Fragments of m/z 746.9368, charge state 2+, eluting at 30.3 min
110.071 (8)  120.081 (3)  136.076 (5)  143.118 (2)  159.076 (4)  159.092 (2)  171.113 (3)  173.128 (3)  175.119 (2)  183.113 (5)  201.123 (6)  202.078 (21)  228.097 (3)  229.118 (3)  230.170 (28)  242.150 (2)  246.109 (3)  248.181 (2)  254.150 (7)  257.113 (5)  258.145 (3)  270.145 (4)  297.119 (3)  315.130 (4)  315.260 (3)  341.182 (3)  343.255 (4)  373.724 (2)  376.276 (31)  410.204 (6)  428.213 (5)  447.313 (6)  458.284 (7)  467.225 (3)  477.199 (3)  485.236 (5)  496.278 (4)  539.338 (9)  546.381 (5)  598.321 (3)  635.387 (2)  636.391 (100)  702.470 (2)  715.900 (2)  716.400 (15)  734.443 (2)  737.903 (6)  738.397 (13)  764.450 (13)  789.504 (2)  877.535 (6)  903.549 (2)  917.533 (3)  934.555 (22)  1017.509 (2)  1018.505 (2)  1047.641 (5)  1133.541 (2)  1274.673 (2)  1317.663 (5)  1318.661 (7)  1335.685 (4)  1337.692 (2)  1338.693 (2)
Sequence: LSASSLGLQPYK[TMT6plex]
Estimated probability: 90%
Other contenders: none close
Molecular formula: C65[13C]4H114N15[15N]O20; Calculated monoisotopic mass: 1491.8500 Da; Cleavages seen: 8 of 11; Observed mass: 1491.859 Da; Order not shown by the fragments: L1-S2, A3-S5
Ion assignments:
ion	m/z
y1	376.276
y2	539.338
y3	636.391
y4	764.450
y5	877.535
y6	934.555
y7	1047.641
b2	201.123
y6-NH3	917.533
b2-H2O	183.113
b3-H2O	254.150
b4-H2O	341.182
b5-H2O	428.213
b7-H2O	598.321
a2	173.128
int(LG-CO)	143.118
int(SA)	159.076
int(LG)	171.113
int(SAS-H2O)	228.097
int(LQ)	242.150
int(SAS)	246.109
int(SLG)	258.145
Imm-Y	136.076
tag ion	230.170

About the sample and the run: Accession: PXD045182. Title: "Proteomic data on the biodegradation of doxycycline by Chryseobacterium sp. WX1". Sample source (organism): Chryseobacterium sp. P567. The proteins underwent trypsin digestion. Instrument used: Orbitrap Exploris 480. Fragmentation used: HCD.